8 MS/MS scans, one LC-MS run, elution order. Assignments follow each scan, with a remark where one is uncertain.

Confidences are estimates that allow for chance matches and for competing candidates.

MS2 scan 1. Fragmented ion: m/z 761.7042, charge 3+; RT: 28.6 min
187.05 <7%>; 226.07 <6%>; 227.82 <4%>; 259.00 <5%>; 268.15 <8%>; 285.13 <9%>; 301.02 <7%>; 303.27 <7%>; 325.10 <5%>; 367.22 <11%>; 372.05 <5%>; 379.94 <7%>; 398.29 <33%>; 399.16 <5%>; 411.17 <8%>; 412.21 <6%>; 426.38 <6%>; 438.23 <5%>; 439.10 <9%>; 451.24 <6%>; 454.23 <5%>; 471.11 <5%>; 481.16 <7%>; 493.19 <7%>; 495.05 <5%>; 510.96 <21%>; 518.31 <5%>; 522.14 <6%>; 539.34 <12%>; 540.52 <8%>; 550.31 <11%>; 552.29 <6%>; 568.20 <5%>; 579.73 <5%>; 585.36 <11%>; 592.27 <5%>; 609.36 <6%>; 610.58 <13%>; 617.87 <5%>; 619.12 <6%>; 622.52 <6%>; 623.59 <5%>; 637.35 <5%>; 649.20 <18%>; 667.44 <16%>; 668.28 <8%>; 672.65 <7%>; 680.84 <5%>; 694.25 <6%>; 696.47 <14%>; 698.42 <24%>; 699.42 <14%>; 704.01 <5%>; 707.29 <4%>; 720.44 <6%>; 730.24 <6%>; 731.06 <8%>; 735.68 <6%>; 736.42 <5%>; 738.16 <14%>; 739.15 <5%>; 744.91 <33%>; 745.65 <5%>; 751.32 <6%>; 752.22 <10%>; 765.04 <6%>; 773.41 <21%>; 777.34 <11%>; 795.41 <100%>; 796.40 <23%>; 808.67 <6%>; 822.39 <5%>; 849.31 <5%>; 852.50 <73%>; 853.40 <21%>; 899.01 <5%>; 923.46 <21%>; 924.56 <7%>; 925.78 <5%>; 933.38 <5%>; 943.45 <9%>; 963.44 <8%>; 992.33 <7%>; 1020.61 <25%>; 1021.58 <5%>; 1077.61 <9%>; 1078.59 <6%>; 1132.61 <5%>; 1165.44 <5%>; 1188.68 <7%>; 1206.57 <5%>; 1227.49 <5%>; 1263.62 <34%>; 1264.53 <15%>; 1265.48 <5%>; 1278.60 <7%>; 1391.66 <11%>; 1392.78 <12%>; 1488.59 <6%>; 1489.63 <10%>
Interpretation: GEGGPP[+15.9949]GVAGPP[+15.9949]GGSGPAGPP[+15.9949]GPQGVK
Probability: 70%
Alternative assignments: something else, probability 30%
What each peak is: 187.05 is b2, 301.02 is b4, 303.27 is y3, 398.29 is b5, 399.16 is b5 isotope, 493.19 is b6-H2O, 510.96 is y11++ or b6, 539.34 is y12++, 550.31 is b7-H2O, 568.20 is b7, 585.36 is y6, 649.20 is b8-H2O, 667.44 is b8, 668.28 is b8 isotope, 696.47 is y16++, 698.42 is y7, 699.42 is y7 isotope, 720.44 is b9-H2O, 738.16 is b9, 739.15 is b9 isotope, 744.91 is y17++ or b19++, 773.41 is y18++, 777.34 is b10-H2O or y8-H2O, 795.41 is y8 or b10, 852.50 is y9, 853.40 is y9 isotope, 923.46 is y10, 924.56 is y10 isotope, 943.45 is y22++, 1020.61 is y11, 1021.58 is y11 isotope, 1077.61 is y12, 1078.59 is y12 isotope, 1206.57 is b15, 1263.62 is b16, 1264.53 is b16 isotope, 1278.60 is y15, 1391.66 is y16, 1392.78 is y16 isotope

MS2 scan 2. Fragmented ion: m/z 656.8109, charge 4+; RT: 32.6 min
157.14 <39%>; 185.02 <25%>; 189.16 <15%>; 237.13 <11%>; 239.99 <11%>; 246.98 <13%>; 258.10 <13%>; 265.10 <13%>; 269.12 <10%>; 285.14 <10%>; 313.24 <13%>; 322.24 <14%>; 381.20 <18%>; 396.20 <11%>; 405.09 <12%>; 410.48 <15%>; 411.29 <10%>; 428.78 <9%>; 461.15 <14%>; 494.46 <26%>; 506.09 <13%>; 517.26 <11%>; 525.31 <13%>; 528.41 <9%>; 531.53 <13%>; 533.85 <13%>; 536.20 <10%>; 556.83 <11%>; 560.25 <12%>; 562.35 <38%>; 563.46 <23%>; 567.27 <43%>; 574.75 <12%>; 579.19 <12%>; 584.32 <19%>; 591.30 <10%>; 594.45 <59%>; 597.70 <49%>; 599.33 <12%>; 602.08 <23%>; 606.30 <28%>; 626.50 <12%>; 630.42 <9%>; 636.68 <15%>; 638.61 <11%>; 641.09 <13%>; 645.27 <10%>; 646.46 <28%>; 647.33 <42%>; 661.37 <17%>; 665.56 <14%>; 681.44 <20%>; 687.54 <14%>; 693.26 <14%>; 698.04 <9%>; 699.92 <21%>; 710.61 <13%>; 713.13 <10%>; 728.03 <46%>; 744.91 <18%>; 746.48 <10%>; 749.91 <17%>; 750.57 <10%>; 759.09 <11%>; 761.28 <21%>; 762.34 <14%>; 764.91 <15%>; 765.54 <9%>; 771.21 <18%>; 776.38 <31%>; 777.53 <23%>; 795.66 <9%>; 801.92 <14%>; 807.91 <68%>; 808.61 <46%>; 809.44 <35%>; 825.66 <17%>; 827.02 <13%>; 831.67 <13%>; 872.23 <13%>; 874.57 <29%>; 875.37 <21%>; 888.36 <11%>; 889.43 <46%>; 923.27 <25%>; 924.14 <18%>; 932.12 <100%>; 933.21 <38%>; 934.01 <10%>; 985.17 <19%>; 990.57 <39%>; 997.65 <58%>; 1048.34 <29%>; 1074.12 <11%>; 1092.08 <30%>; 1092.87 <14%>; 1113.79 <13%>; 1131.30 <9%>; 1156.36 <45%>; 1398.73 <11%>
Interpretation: LAQESTMDMENDKQQLDEKLEK at M+1
Probability: 40%
Alternative assignments: LAQESTMDMEN[+0.9840]DKQQLDEKLEK, probability 20%; LAQESTMDMENDKQQ[+0.9840]LDEKLEK, probability 15%; LAQESTMDMENDKQ[+0.9840]QLDEKLEK, probability 10%; something else, probability 15%
What each peak is for the first candidate: 157.14 is a2, 185.02 is b2, 313.24 is b3, 517.26 is y4, 630.42 is b6, 646.46 is y5, 687.54 is y11++, 728.03 is y18+++, 761.28 is b7 or y6, 874.57 is y7 or y14++, 932.12 is y15++ or b16++, 997.65 is y16++, 1048.34 is y17++, 1156.36 is y19++

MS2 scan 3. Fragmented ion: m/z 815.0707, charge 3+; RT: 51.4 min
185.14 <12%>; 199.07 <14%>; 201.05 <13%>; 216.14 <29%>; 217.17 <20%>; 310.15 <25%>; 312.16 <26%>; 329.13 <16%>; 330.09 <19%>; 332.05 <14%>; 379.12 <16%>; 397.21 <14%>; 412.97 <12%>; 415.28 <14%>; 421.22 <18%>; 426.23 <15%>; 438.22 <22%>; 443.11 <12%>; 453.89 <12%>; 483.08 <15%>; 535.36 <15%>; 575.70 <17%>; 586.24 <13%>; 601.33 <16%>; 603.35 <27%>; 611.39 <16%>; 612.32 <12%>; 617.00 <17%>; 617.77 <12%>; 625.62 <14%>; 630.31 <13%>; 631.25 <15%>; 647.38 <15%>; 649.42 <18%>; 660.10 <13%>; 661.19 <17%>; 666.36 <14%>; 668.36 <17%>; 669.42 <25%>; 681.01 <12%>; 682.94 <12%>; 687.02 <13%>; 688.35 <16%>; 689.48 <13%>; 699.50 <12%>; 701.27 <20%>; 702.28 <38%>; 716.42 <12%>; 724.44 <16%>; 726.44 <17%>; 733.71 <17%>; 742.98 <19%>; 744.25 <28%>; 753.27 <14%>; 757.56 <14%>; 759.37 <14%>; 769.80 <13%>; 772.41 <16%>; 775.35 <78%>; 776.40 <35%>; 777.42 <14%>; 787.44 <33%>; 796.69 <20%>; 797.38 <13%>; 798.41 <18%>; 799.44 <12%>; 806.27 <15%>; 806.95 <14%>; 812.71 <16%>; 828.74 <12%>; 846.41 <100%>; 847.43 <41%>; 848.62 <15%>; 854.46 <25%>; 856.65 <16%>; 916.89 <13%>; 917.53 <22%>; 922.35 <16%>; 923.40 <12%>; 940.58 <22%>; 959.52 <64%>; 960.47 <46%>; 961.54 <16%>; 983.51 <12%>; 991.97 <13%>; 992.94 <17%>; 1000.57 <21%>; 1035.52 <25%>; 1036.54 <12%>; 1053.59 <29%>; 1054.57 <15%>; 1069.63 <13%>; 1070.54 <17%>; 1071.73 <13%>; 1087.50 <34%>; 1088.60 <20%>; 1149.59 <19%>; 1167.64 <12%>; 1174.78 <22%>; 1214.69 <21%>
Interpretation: ESLIM[+15.9949]NHVLNTSQLASSYQYK at M+1
Probability: 90%
Molecular formula: C106H168N28O36S
What each peak is: 199.07 is b2-H2O, 310.15 is y2, 312.16 is b3-H2O, 330.09 is b3, 421.22 is y3-NH3 or b7++, 438.22 is y3, 601.33 is y4, 688.35 is y5, 775.35 is y6, 776.40 is y6 isotope, 846.41 is y7, 847.43 is y7 isotope, 959.52 is y8, 960.47 is y8 isotope, 1000.57 is y17++, 1035.52 is b9-H2O, 1053.59 is b9, 1054.57 is b9 isotope, 1070.54 is y9-NH3, 1071.73 is y9-NH3 isotope, 1087.50 is y9, 1088.60 is y9 isotope, 1149.59 is b10-H2O, 1167.64 is b10

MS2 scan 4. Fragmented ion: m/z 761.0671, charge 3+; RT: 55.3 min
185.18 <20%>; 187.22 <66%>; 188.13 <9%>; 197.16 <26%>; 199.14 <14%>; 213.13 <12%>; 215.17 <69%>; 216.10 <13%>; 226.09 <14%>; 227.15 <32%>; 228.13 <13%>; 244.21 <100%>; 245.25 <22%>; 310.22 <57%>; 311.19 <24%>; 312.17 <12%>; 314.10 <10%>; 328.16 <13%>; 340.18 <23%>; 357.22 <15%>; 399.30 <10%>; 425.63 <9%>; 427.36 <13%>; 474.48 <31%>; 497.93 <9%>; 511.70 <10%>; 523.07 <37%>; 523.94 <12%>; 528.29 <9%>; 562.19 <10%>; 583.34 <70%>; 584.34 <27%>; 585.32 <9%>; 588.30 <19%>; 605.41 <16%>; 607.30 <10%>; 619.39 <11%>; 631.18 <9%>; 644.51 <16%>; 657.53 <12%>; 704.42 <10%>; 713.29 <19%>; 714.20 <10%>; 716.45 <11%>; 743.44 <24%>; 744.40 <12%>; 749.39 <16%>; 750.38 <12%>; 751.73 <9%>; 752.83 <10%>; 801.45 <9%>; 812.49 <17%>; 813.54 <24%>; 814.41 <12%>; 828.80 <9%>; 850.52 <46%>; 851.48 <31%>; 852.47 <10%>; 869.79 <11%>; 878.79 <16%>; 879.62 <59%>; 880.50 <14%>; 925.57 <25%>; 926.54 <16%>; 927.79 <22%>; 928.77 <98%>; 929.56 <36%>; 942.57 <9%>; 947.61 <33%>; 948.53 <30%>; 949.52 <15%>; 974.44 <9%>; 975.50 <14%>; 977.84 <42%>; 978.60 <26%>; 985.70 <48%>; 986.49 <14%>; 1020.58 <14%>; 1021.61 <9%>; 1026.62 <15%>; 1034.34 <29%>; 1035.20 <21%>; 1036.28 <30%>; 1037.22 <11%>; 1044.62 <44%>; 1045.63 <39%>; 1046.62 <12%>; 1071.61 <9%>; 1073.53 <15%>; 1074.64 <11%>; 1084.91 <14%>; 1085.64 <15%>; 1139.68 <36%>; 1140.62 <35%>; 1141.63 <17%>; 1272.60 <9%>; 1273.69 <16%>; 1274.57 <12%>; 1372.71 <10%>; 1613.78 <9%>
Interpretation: unknown

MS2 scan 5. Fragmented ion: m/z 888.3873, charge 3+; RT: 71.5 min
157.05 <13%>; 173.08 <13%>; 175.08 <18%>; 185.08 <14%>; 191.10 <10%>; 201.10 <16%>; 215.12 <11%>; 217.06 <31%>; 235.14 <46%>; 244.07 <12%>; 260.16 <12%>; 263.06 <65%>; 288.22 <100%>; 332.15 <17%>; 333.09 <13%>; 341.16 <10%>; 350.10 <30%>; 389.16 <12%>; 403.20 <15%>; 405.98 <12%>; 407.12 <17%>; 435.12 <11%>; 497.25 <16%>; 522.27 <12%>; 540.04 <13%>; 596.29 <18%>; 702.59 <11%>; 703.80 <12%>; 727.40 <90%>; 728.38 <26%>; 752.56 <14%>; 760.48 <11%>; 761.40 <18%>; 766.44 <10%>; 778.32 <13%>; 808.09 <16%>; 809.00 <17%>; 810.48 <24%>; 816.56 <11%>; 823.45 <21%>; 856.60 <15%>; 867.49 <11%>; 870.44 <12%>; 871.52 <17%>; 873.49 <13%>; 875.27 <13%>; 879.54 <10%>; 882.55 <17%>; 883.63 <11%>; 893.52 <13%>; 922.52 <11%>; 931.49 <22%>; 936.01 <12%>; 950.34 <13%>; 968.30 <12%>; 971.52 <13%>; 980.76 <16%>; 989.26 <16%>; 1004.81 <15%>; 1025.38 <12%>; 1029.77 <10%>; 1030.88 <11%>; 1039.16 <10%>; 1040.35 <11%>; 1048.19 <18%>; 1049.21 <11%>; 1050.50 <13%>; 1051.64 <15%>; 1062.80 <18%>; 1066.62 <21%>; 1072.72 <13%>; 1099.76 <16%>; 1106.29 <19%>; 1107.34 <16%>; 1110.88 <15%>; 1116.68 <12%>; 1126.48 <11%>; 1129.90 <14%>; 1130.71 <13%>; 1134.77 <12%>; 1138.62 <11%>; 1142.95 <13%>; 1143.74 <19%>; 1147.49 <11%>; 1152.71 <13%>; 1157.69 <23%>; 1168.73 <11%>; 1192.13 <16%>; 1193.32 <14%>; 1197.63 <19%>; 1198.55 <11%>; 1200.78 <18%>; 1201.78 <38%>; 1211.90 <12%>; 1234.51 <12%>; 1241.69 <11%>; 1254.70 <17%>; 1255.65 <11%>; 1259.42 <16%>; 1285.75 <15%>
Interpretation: FDSCSFDLEVHESTGTT[+79.9663]PNIDIR
Probability: 85%
Alternative assignments: FDSCSFDLEVHESTGT[+79.9663]TPNIDIR, probability 5%
What each peak is for the first candidate: 175.08 is y1, 235.14 is a2, 263.06 is b2, 288.22 is y2, 332.15 is b3-H2O, 350.10 is b3, 403.20 is y3, 435.12 is b4-H2O, 727.40 is y6, 728.38 is y6 isotope, 810.48 is y7-H3PO4 or y14++, 931.49 is y16++, 1025.38 is b19-H3PO4++, 1066.62 is y9, 1106.29 is y19++, 1157.69 is y20++

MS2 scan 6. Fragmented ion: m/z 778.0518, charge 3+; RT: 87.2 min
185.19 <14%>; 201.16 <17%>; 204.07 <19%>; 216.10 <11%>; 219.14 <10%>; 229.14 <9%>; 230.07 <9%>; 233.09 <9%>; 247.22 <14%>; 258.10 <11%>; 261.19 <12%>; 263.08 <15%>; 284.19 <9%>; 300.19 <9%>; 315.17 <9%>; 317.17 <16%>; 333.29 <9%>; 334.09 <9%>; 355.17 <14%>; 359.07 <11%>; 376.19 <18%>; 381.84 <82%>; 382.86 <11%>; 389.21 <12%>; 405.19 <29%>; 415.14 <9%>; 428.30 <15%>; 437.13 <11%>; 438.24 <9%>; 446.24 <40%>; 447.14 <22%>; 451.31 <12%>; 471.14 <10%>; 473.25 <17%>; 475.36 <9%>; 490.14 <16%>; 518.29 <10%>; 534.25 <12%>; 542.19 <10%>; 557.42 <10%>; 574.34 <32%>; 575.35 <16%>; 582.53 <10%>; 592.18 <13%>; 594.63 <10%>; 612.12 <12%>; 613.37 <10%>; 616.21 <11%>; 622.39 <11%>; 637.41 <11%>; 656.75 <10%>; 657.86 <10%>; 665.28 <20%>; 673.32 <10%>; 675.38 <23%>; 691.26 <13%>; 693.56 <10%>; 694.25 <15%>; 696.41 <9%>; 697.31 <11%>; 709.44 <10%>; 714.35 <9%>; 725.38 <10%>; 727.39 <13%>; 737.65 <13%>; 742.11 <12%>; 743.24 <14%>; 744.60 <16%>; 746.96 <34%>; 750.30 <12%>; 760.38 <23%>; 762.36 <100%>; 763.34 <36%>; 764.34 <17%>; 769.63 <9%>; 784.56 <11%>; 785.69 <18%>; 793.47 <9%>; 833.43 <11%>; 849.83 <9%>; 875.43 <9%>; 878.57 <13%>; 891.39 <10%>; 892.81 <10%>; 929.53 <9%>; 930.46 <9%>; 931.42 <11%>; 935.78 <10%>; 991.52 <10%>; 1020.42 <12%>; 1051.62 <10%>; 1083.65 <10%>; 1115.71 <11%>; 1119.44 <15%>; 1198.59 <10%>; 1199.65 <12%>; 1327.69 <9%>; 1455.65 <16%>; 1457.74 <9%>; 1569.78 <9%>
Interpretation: AAFDIFVLGAEDGC[+47.9847]ISTKELGK
Probability: 40%
Alternative assignments: something else, probability 60%
What each peak is: 204.07 is y2, 300.19 is y3-NH3, 317.17 is y3, 381.84 is y7++, 405.19 is b4, 446.24 is y4, 518.29 is b5, 542.19 is y10++, 574.34 is y5, 575.35 is y5 isotope, 665.28 is b6, 675.38 is y6, 762.36 is y7, 763.34 is y7 isotope, 875.43 is y8, 1083.65 is y10, 1198.59 is y11, 1455.65 is y14

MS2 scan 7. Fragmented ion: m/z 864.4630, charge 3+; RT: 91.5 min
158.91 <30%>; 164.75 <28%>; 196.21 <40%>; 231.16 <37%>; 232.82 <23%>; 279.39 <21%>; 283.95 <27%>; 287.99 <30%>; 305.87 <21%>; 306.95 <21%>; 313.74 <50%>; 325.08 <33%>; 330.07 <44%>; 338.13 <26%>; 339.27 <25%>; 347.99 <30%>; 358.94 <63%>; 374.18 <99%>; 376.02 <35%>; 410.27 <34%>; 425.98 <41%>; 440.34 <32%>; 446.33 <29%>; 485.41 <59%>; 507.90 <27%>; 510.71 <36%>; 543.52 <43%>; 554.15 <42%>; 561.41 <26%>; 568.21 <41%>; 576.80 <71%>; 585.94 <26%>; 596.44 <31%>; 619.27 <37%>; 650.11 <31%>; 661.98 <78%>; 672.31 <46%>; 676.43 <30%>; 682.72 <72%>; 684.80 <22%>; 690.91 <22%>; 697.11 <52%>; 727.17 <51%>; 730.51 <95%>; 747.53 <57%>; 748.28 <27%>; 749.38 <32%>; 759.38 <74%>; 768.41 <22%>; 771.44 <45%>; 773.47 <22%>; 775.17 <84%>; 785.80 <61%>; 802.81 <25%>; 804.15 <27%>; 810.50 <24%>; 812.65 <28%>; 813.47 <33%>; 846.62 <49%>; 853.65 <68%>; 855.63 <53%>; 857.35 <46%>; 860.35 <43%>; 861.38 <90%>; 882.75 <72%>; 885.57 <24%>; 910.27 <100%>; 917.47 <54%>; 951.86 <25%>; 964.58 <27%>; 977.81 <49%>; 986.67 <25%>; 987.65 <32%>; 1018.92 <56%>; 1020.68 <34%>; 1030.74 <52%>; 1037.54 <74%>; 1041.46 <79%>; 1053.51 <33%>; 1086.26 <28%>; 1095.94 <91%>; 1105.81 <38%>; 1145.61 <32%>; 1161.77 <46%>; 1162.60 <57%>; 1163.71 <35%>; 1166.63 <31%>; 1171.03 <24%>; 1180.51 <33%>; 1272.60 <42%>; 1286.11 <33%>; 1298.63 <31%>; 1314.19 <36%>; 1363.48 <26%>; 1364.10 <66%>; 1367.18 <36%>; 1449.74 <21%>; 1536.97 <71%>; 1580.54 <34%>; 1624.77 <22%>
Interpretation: no peptide assigned

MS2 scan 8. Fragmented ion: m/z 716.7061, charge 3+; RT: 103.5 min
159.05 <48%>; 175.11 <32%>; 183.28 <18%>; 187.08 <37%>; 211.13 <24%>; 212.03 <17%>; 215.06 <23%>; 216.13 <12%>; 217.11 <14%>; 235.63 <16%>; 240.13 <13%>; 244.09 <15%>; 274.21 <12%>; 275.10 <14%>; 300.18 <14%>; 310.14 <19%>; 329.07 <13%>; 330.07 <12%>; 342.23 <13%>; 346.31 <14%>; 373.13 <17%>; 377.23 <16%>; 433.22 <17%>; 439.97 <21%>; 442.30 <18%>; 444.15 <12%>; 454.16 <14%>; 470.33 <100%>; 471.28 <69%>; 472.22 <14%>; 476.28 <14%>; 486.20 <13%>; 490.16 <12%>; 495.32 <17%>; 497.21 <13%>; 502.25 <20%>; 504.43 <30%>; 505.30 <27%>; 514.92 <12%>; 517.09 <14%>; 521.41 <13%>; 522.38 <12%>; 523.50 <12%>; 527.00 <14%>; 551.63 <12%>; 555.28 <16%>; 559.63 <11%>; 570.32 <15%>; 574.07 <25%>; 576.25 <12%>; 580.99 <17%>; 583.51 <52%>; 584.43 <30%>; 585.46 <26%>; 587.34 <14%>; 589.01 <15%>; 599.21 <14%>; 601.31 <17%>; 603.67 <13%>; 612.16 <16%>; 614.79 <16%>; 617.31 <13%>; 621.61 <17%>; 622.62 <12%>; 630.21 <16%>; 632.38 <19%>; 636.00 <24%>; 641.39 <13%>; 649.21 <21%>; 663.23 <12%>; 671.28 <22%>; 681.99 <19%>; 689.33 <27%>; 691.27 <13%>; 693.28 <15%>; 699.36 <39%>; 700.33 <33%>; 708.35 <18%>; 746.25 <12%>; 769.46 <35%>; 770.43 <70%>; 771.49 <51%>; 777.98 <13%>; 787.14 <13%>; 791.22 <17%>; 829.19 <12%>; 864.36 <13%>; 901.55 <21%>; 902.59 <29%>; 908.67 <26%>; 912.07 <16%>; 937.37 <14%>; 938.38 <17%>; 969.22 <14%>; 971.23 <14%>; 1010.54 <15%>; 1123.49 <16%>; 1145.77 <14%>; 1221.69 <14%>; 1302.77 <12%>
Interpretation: TPTGEGLLDSPSKTMSIKER at M+1
Probability: 30%
Alternative assignments: something else, probability 70%
What each peak is: 175.11 is y1, 300.18 is b3, 486.20 is b5 or b10++, 589.01 is y10++, 632.38 is y5 or y11++, 769.46 is b8, 864.36 is y7

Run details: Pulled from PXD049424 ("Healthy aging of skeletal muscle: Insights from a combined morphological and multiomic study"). The origin of the sample is Homo sapiens. Conditions of this sample: material: skeletal muscle biopsy; clinical group: healthy (no neuromuscular disorder); extract: whole tissue protein lysate, tryptic digest. Proteins were digested with trypsin. MS/MS on Orbitrap Fusion Lumos, fragmentation by HCD. MS2 resolution: low (0.5 m/z tolerance).